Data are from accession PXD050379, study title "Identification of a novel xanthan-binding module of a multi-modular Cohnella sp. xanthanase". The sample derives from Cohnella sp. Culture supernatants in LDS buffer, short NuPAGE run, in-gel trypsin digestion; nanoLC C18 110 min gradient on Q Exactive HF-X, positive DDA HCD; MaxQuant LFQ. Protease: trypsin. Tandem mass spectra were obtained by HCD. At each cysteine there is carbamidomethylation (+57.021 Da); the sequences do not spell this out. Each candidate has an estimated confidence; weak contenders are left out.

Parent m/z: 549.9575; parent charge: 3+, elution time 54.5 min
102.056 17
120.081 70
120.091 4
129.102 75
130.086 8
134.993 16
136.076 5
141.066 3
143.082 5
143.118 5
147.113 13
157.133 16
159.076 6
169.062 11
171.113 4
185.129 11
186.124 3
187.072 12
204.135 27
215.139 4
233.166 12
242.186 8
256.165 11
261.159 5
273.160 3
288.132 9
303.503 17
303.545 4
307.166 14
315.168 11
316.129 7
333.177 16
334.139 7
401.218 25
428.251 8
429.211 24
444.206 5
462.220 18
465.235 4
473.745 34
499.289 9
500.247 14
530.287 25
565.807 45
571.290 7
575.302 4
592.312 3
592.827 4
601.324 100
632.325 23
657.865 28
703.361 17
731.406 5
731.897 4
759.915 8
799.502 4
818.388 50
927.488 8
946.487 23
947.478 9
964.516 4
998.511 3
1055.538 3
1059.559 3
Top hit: EGFIAALKDAGIEEGK (99%)
Mods: none | Precursor error: -0.5 ppm | Backbone bonds with an ion: 15 of 15 | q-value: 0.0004 | Protein: ABC transporter substrate-binding protein (KB449_26775, A0ABT6TNZ4) | Residues the ladder does not order: none
Peaks accounted for:
m/z 147.113: y1
m/z 204.135: y2
m/z 333.177: y3
m/z 462.220: y4
m/z 575.302: y5
m/z 632.325: y6
m/z 703.361: y7
m/z 818.388: y8
m/z 946.487: y9
m/z 473.745: y9(2+)
m/z 1059.559: y10
m/z 530.287: y10(2+)
m/z 565.807: y11(2+)
m/z 601.324: y12(2+)
m/z 657.865: y13(2+)
m/z 731.406: y14(2+)
m/z 759.915: y15(2+)
m/z 187.072: b2
m/z 334.139: b3
m/z 129.102: y1-H2O
m/z 130.086: y1-NH3
m/z 186.124: y2-H2O
m/z 315.168: y3-H2O
m/z 444.206: y4-H2O
m/z 465.235: y9-NH3(2+)
m/z 592.312: y12-H2O(2+)
m/z 169.062: b2-H2O
m/z 316.129: b3-H2O
m/z 429.211: b4-H2O
m/z 500.247: b5-H2O
m/z 571.290: b6-H2O
m/z 927.488: b9-H2O
m/z 102.056: a1
m/z 159.076: a2
m/z 143.082: internal AA
m/z 143.118: internal GI-CO
m/z 157.133: internal IA-CO
m/z 171.113: internal GI
m/z 185.129: internal IA
m/z 233.166: internal FI-CO
m/z 242.186: internal LK
m/z 256.165: internal IAA
m/z 261.159: internal FI
m/z 428.251: internal ALKD
m/z 120.081: imm F